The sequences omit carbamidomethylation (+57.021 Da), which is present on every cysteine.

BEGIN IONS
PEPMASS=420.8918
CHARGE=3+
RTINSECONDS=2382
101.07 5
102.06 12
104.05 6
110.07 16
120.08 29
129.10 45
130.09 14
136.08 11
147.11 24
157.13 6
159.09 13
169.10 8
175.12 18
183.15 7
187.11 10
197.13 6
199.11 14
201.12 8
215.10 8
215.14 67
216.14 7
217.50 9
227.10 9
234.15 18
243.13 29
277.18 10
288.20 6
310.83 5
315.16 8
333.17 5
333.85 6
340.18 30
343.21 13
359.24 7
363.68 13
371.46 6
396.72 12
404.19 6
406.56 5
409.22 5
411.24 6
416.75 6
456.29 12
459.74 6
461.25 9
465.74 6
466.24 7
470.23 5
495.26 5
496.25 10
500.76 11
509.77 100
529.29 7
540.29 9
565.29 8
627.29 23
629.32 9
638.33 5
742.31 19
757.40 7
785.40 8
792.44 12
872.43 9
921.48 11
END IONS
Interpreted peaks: [(102.06, "imm(E)"), (120.08, "imm(F)"), (129.10, "y1-H2O+"), (130.09, "y1-NH3+"), (147.11, "y1+"), (169.10, "internal-PA"), (199.11, "internal-EP-CO"), (215.14, "a2+"), (216.14, "y2-H2O+"), (227.10, "internal-EP"), (234.15, "y2+"), (243.13, "b2+"), (340.18, "y9+++"), (396.72, "y7++"), (461.25, "y8++"), (470.23, "internal-PESR"), (500.76, "y9-H2O++"), (509.77, "y9++"), (565.29, "y10-H2O++"), (638.33, "internal-PESRPA"), (792.44, "y7+"), (921.48, "y8+")]
Possible sequences: {"LEPESRPAFSK": "99%"}
Modified residues: none
Chemical formula: C56H89N15O18
Monoisotopic mass: 1259.6510 Da
Backbone bonds with an ion: 5 of 10
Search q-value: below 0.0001
From protein: LIM domain kinase 2 (Limk2, O54785)
Residues: 586-596
Taxon: Mus musculus
Observed mass: 1259.654 Da
Order not shown by the fragments: L1-E2, S5-F9

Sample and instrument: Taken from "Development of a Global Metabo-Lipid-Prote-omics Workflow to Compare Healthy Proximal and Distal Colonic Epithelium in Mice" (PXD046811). Organism of origin: Mus musculus. Recorded for this sample: genotype: wild type; health: healthy. Digestion of the proteins employed trypsin. MS2 spectra: HCD, acquired on Q Exactive HF-X.